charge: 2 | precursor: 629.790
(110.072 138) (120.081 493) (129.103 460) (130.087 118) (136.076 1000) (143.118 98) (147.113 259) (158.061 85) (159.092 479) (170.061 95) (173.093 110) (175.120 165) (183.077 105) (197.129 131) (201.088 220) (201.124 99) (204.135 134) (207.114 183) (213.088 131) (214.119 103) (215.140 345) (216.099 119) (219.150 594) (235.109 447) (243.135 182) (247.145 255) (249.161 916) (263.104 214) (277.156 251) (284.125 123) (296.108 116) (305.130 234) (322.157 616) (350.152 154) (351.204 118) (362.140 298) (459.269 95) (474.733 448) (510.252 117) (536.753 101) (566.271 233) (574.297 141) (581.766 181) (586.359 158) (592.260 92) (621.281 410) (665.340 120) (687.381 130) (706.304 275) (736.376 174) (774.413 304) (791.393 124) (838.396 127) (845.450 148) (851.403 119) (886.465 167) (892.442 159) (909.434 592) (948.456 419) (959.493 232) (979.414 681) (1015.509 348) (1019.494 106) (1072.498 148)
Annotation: 120.081 -> F immonium; 129.103 -> y1-18; 130.087 -> y1-17; 136.076 -> Y immonium; 147.113 -> y1; 159.092 -> W immonium; 204.135 -> y2; 322.157 -> a2; 350.152 -> b2; 351.204 -> y3; 536.753 -> y9^2; 621.281 -> precursor-17^2; 838.396 -> y7; 909.434 -> y8; 1072.498 -> y9
Rank 1: WYADDKEFGK
P(correct): 0.99
Molecular formula: C59H79N13O18
Intensity explained: 33%
Bond coverage: 6 of 9
Precursor neutral mass: 1257.565 Da

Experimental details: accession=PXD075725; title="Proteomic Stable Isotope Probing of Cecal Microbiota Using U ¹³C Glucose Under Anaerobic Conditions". Recorded for this sample: organism: mouse cecal microbiota; treatment: 100% U-13C glucose labelling; medium: deoxygenated M9 medium with 0.3 g/L sodium thioglycolate; setting: anaerobic incubation. Protease: trypsin. The fragmentation method was HCD, and the measurements were made on Orbitrap Fusion Lumos.